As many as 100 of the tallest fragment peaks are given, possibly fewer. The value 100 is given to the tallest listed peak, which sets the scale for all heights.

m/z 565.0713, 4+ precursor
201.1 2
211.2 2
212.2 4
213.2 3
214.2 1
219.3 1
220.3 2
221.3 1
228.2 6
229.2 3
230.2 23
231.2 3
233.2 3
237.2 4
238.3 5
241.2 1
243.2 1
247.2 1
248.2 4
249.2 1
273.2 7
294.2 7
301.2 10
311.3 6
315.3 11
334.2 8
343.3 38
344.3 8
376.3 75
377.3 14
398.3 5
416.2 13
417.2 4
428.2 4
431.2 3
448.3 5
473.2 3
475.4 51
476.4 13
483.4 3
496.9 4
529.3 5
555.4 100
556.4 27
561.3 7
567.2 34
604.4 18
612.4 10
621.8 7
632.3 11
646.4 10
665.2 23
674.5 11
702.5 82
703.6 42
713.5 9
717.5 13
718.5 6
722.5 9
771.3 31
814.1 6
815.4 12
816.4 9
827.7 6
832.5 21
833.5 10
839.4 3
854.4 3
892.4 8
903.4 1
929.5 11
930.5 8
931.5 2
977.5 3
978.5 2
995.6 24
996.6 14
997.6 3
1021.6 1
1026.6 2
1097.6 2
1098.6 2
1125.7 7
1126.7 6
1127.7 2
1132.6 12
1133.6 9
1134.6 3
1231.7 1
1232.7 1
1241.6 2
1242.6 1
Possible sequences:
  (+229.16)-LPDFINPVHYDLEVK(+229.16) (confidence 0.99)
Modified residues: a TMT 6/10/11-plex tag on the N-terminus and a TMT 6/10/11-plex tag on K15 | Explained intensity: 75% | Bond coverage: 13 of 14 | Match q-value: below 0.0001 | Source protein: Glutamyl aminopeptidase (Enpep, P16406) | Location: 85-99 | Measured neutral mass: 2256.256 Da
Matched peaks: y2++ (238.3) | a1 (315.3) | b1 (343.3) | y1 (376.3) | y1 M+1 (377.3) | y2 (475.4) | y2 M+1 (476.4) | b3 (555.4) | b3 M+1 (556.4) | y7++ (567.2) | y3 (604.4) | b9++ (632.3) | y9++ (665.2) | a4 (674.5) | b4 (702.5) | b4 M+1 (703.6) | y4 (717.5) | y4 M+1 (718.5) | b11++ (771.3) | b5 (815.4) | b12++ (827.7) | y5 (832.5) | y5 M+1 (833.5) | b13++ (892.4) | b6 (929.5) | b6 M+1 (930.5) | y6-H2O (977.5) | y6-H2O M+1 (978.5) | y6 (995.6) | y6 M+1 (996.6) | b7 (1026.6) | b8 (1125.7) | b8 M+1 (1126.7) | y7 (1132.6) | y7 M+1 (1133.6)

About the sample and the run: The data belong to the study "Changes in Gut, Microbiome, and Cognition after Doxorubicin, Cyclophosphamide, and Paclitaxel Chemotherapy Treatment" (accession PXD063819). Sample: Mus musculus. Mice were treated with chemotherapy (doxorubicin, cyclophosphamide and paclitaxel) to relate intestinal inflammation, gut microbiome changes and cognitive changes. Proteins were quantified in one TMT multiplex combining treated and control samples, split into basic-pH super-fractions. The proteins had been digested by trypsin. The experiment used Orbitrap Eclipse as its mass spectrometer. MS2 resolution: low (0.5 m/z tolerance).